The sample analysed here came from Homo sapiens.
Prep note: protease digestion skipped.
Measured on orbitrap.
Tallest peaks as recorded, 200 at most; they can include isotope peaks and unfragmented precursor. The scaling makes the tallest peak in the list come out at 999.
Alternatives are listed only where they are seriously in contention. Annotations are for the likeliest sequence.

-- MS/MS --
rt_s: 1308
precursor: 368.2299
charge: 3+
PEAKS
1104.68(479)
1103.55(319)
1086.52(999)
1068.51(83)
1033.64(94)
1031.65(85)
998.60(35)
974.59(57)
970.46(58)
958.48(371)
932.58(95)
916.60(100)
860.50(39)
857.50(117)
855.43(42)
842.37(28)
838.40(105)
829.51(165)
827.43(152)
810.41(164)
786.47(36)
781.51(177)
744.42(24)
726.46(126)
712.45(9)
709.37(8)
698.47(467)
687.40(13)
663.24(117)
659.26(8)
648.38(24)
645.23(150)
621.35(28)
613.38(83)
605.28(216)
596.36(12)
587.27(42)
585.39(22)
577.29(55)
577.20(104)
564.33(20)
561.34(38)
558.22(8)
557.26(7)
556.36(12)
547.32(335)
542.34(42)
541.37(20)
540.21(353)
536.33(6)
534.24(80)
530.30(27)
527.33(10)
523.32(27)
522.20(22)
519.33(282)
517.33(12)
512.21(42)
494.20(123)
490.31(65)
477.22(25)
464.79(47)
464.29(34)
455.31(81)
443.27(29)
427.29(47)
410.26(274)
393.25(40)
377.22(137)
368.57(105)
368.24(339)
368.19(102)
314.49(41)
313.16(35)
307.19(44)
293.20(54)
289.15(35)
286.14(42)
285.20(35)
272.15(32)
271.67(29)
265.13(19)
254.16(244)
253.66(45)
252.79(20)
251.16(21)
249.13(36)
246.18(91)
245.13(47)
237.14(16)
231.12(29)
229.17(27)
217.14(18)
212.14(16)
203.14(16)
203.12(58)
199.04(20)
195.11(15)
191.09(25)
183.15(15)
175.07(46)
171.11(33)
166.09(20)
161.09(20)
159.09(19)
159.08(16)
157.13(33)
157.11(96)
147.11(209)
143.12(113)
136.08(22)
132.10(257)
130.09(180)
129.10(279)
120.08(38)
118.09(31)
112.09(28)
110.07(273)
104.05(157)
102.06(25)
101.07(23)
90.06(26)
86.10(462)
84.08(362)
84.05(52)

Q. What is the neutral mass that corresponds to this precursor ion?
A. Multiplying (m/z − 1.00728) by 3 gives a neutral mass of 1101.668 Da.

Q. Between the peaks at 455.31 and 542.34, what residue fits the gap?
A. Spacing 87.03 -> serine (S), residue mass 87.03.

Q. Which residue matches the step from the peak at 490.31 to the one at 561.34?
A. That is a gap of 71.03, so it matches alanine (A) (residue mass 71.04).

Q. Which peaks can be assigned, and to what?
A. y1 +K (147.11), y2 +V (246.18), y3 +M (377.22), y4 +I (490.31), y5 +A (561.34), y6 +S (648.38), y8 +RK (932.58), y9 +V (1031.65), b2 +AV (171.11), b4 +RK (455.31), b5 +S (542.34), b5++ (271.67), b6 +A (613.38), b6++ (307.19), b7 +I (726.46), b8 +M (857.50), y1-H2O (129.10), y1-NH3 (130.09), b6-NH3 (596.36), a2 (143.12), a6 (585.39), a7 (698.47), a8 (829.51), Imm-K-NH3 (84.08), Imm-L/I (86.10), Imm-M (104.05), Imm-R-NH3 (112.09)

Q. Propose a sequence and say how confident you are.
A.
1. AVRKSAIMVK, 0.99

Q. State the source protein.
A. Peroxisomal acyl-coenzyme A oxidase 1 (ACOX1, Q15067), residues 63 to 72.

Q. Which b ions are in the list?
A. b2, b4, b5, b6, b7 and b8.

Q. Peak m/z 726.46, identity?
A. The ion at m/z 726.46 is b7, corresponding to the first 7 residues (AVRKSAI), charge 1+.

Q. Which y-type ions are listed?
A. y1, y2, y3, y4, y5, y6, y8 and y9.